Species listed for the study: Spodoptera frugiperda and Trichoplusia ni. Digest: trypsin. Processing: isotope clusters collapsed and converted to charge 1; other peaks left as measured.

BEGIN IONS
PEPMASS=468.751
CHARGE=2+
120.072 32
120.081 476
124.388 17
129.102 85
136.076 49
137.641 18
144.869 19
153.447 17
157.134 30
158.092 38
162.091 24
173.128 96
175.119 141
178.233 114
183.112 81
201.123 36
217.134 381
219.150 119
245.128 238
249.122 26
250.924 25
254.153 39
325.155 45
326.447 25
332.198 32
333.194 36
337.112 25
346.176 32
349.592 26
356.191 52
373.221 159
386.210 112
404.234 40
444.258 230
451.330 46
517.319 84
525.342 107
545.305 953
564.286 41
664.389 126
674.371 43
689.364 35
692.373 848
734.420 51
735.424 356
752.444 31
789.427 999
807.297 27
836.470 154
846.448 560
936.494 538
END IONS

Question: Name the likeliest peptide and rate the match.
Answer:
- FPFTAPTR | high

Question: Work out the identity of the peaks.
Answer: 789.427 = y(7) | 545.305 = y(5) | 692.373 = y(6) | 936.494 = precursor | 120.081 = Imm-F | 217.134 = a(2) | 245.128 = b(2) | 444.258 = y(4) | 373.221 = y(3) | 175.119 = y(1) | 386.210 = y(7)-18^2+ | 356.191 = y(3)-17 | 564.286 = b(5) | 158.092 = y(1)-17 | 346.176 = int(PFT) | 249.122 = int(FT)

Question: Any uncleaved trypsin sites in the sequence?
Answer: No site was missed.

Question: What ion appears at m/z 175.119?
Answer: m/z 175.119 corresponds to y(1), i.e. the last residue (R), charge 1+.

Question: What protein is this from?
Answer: Large ribosomal subunit protein eL14 (LOC113496656, A0A7E5VUD1, Trichoplusia ni), residues 64 to 71.